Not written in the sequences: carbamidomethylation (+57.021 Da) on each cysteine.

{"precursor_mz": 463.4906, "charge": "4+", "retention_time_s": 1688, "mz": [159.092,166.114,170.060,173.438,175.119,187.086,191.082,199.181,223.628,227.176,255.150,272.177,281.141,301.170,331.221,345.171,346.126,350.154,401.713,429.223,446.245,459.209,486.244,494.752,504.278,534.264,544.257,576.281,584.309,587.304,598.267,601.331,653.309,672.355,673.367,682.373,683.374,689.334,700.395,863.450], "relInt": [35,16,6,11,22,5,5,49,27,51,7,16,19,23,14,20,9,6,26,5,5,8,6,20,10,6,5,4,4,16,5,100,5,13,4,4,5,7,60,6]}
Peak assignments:
175.12 → y1
331.22 → y2
166.11 → y2++
446.25 → y3
223.63 → y3++
281.14 → y4++
689.33 → y6
345.17 → y6++
401.71 → y7++
494.75 → y8++
576.28 → y9++
587.30 → b5
700.40 → b6
863.45 → b7
429.22 → y3-NH3
486.24 → y8-NH3++
682.37 → b6-H2O
346.13 → internal-TED
350.15 → internal-YW
459.21 → internal-ITED
159.09 → imm. W
Possible identities:
  KITEDLYWIGAN[Deamidated]DRR 0.99
Calculated mass: 1849.9323 Da
Error: +0.6 ppm
Explained intensity: 50%
Protein: Metallo-beta-lactamase domain protein (HMPREF0397_1186, D5RDA1)
Residues: 6-20
Neutral mass: 1849.933 Da
Order taken from the database: K1-D5, G10-A11

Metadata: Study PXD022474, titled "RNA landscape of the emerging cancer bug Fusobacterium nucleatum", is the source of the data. The biological source of the sample is Fusobacterium nucleatum subsp. nucleatum ATCC 23726. The protease here was trypsin. Fragmentation: HCD; instrument: Orbitrap Fusion.